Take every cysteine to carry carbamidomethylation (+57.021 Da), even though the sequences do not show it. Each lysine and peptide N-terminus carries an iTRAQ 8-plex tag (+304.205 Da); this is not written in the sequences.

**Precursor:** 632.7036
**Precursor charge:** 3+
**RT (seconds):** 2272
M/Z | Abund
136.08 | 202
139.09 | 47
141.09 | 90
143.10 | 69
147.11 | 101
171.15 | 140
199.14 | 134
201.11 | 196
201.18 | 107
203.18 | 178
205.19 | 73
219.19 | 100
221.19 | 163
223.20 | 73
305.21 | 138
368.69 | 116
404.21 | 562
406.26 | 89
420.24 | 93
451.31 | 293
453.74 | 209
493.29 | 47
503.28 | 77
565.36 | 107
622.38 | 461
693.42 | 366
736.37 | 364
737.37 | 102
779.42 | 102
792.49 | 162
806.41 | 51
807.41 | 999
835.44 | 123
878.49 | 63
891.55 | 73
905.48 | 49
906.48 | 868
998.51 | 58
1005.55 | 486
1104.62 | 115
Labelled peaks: 451.31: y1+; 565.36: y2+; 622.38: y3+; 693.42: y4+; 792.49: y5+; 891.55: y6+; 406.26: b1+; 493.29: b2+; 736.37: b4+; 807.41: b5+; 906.48: b6+; 1005.55: b7+; 1104.62: b8+; 779.42: a5+; 878.49: a6+; 171.15: int(VV-CO); 199.14: int(VV)
ID: TSENAVVVVAGNK (almost certain, 99%)
Mods: only the fixed ones; Formula: C68[13C]14H142N22[15N]2O26; Mass error: -2.5 ppm; Intensity explained: 62%; Cleavages seen: 11 of 12; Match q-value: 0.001; Neutral mass: 1895.089 Da

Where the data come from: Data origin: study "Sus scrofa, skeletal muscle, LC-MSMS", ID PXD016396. Biological source: Sus scrofa domesticus. Conditions of this sample: run type: fraction series; strain: Duroc x Landrace x Large White crossbred; material: longissimus dorsi skeletal muscle; multiplexed diets: control (1.31% lysine), lysine deficiency (0.83% lysine), lysine rescue, pooled reference; fraction: 12. The digest was prepared with trypsin. The fragmentation method was HCD, and the measurements were made on Orbitrap Fusion.